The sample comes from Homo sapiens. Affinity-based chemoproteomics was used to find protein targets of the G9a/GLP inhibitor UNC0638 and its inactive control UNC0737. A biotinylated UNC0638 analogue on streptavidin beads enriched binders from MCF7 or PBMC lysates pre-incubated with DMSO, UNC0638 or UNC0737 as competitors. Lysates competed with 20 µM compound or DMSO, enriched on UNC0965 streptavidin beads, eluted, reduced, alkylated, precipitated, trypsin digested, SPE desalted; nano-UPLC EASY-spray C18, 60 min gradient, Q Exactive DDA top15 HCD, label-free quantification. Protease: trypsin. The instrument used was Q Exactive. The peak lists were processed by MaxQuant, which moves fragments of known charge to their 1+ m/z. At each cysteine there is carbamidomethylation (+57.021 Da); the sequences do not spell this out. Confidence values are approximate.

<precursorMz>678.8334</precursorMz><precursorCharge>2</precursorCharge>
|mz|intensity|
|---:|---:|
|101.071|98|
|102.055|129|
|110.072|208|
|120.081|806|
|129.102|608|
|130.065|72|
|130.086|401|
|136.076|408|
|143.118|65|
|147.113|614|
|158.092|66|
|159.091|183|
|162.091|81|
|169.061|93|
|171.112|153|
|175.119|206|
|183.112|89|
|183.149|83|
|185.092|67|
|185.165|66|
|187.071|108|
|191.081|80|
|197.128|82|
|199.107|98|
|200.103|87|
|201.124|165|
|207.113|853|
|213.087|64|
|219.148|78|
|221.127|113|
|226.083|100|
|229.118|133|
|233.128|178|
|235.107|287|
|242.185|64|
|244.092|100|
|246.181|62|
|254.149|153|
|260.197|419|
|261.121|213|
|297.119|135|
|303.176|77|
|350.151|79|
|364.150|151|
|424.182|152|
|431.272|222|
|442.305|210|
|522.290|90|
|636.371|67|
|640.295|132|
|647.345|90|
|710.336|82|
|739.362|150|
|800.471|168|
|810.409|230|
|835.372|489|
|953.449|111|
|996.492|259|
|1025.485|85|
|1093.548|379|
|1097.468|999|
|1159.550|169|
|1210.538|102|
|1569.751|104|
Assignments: 147.11 [y_1 +K] | 260.20 [y_2 +L] | 522.29 [y_4 +FD] | 835.37 [b_6] | 1097.47 [b_8 +FD] | 129.10 [y_1-H2O] | 130.09 [y_1-NH3] | 242.19 [y_2-H2O] | 221.13 [a_2] | 102.06 [immonium E] | 120.08 [immonium F] | 159.09 [immonium W]
Candidate: TFREWDFDLK
Chance of being right: 0.90
Competing matches: n/a
Modifications: none
Monoisotopic mass: 1355.6510 Da
Error: +0.9 ppm
Explained intensity: 39%
Bond coverage: 3 of 9
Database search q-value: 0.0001
Source protein: Translation machinery-associated protein 16 (TMA16, Q96EY4)
Position in protein: 142-151